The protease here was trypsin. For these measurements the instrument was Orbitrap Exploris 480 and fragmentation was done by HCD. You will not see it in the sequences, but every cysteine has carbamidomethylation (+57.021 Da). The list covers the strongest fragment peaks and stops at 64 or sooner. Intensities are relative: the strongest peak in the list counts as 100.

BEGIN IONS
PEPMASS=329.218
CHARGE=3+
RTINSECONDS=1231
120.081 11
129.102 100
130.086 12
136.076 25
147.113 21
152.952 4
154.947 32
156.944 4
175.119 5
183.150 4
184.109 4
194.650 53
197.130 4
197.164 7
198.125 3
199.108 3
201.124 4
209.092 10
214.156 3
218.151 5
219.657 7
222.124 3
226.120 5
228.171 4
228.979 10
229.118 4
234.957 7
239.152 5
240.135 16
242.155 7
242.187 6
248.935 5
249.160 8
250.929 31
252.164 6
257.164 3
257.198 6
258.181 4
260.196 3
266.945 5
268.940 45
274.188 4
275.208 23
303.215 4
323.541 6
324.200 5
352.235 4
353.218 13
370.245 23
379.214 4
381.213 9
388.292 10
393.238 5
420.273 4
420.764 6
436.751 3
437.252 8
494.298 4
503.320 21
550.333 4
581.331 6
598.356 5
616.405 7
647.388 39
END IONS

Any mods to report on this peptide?
No, there is none to report.

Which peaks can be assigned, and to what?
b3-H2O++ 120.081; y1-H2O 129.102; y1-NH3 130.086; y1 147.113; y3++ 194.650; b3-H2O 239.152; b3-NH3 240.135; y4++ 252.164; b3 257.164; y2-H2O 257.198; y2-NH3 258.181; y2 275.208; parent-NH3+++ 323.541; b4-H2O 352.235; b4-NH3 353.218; b4 370.245; y3 388.292; b8++ 420.273; y8-NH3++ 420.764; y4 503.320; b6-NH3 581.331; b6 598.356; y5 616.405

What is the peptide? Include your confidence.
KGAIIDIKK, secure